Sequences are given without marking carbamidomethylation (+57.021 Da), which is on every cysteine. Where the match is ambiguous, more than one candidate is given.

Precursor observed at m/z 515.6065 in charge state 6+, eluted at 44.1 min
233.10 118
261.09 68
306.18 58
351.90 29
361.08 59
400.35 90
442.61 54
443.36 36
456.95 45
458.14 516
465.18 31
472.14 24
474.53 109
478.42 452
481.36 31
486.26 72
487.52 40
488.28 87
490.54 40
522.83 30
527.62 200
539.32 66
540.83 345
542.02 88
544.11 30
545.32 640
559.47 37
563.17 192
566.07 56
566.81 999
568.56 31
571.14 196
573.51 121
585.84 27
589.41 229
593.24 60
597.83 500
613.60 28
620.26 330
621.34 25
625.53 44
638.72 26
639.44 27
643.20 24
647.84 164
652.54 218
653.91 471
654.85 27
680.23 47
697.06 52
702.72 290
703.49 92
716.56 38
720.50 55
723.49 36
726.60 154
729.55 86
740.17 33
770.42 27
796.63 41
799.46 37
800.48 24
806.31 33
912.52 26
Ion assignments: 400.35 is b7²⁺, 474.53 is y4, 540.83 is y10²⁺, 571.14 is y15³⁺, 573.51 is b5, 620.26 is y16³⁺, 653.91 is y17³⁺, 702.72 is b6, 726.60 is y19³⁺
Sequences that fit:
#1 FLLKAEPLAFTFSHDYKGSTSHHLVSR (prob. 0.99)
Chemical formula: C143H214N38O39 | Theoretical neutral mass: 3087.5930 Da | Precursor error: +0.7 ppm | Backbone bonds with an ion: 9 of 26 | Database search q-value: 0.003 | Measured neutral mass: 3087.595 Da | Residues whose order the peaks leave open: F1-A5, A9-F10, S13-K17, G18-H23, L24-R27

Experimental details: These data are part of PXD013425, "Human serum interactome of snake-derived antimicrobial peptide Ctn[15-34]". The sample comes from Homo sapiens. The protease used was trypsin. Acquisition: CID on LTQ Orbitrap Velos. Low-resolution MS/MS; allow 0.5 m/z on fragment masses.